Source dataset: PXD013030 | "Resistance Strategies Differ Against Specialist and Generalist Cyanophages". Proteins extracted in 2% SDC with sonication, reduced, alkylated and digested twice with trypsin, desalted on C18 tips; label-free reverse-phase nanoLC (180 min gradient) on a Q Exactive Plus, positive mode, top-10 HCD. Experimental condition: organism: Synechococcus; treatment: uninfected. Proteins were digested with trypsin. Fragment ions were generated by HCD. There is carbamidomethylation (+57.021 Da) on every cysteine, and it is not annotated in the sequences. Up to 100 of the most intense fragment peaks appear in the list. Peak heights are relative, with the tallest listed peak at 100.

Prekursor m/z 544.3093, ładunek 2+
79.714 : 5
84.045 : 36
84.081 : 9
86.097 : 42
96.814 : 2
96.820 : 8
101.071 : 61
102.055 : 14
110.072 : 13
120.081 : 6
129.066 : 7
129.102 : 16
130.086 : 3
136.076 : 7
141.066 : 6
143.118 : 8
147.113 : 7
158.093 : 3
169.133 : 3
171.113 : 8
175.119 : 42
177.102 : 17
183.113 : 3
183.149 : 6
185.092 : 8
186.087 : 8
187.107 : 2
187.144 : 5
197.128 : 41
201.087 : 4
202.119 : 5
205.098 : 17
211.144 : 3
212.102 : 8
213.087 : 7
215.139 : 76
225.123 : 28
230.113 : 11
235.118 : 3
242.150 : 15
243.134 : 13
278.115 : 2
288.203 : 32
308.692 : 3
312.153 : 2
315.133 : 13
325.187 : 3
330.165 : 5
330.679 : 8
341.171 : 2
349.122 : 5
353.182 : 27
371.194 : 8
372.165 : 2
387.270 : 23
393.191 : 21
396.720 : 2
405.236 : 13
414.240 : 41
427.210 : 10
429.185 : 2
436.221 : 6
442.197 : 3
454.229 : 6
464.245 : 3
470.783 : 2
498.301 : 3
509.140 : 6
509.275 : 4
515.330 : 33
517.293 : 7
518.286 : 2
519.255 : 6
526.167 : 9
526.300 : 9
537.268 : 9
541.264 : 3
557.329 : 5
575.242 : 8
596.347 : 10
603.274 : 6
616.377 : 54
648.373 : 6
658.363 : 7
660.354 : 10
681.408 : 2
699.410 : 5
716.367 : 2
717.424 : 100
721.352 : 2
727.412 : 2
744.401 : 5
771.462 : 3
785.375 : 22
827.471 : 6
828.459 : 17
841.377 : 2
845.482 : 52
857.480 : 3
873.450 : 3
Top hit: ELQTTQVLR
Conf.: 0.99
Elemental formula: C46H82N14O16
Calculated mass: 1086.6033 Da
Precursor error: +0.7 ppm
Bond coverage: 7 of 8
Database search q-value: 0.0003
Observed mass: 1086.604 Da
Assigned peaks: 84.045 -> Imm-E-H2O, 86.097 -> Imm-L/I, 101.071 -> Imm-Q, 102.055 -> a1, 158.093 -> y1-NH3, 175.119 -> y1, 202.119 -> int(QT-CO), 212.102 -> int(QT-H2O), 215.139 -> a2, 225.123 -> b2-H2O, 230.113 -> int(QT), 242.150 -> int(LQ), 243.134 -> b2, 288.203 -> y2, 308.692 -> y5++, 353.182 -> b3-H2O, 371.194 -> b3, 387.270 -> y3, 414.240 -> y7-H2O++, 454.229 -> b4-H2O, 470.783 -> y8-H2O++, 498.301 -> y4-NH3, 515.330 -> y4, 616.377 -> y5, 699.410 -> y6-H2O, 717.424 -> y6, 827.471 -> y7-H2O, 828.459 -> y7-NH3, 845.482 -> y7